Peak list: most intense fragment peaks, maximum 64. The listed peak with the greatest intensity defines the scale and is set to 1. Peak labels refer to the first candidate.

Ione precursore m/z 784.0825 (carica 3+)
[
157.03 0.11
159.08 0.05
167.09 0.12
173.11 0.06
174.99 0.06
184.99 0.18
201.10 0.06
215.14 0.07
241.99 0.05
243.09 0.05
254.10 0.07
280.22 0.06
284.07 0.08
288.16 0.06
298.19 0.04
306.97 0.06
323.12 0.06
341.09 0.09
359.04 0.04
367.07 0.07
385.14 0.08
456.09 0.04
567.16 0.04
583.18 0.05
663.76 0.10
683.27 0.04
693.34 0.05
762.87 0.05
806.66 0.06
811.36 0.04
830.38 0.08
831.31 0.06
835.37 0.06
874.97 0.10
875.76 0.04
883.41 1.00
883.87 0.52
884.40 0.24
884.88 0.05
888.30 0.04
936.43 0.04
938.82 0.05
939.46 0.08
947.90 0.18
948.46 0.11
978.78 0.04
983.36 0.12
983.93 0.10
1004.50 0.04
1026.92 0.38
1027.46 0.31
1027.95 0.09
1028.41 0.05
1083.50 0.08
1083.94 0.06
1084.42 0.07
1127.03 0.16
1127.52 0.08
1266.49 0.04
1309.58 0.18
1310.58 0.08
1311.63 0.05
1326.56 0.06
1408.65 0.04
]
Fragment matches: 157.03 is a2 or y1-H2O; 159.08 is imm W; 167.09 is b2-H2O; 174.99 is y1; 184.99 is b2; 280.22 is b3-H2O; 298.19 is b3; 385.14 is b4; 456.09 is b5; 567.16 is b6-H2O; 663.76 is y11++; 762.87 is y13++; 806.66 is y14++; 830.38 is y7; 874.97 is y16-NH3++ or y16-H2O++; 883.41 is y16++; 939.46 is y17-NH3++ or y17-H2O++; 947.90 is y17++; 983.36 is y18++; 1026.92 is y19++; 1083.50 is y20++; 1127.03 is y21++; 1309.58 is y11-NH3; 1310.58 is y11-NH3 13C; 1326.56 is y11; 1408.65 is y12-NH3
Candidate peptides:
- PSISAEPGSVVPWGRPVSIVC[Carbamidomethyl]R	99%
Modifications: carbamidomethylation on C21
Elemental formula: C104H168N30O30S
Cleavages seen: 11 of 21
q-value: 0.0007
Observed mass: 2349.226 Da
Order not shown by the fragments: P7-G8, P12-R15, P16-C21

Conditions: Cleavage enzyme: trypsin. Fragmentation = HCD. Fragments were measured at unit resolution, so match them within 0.5 m/z.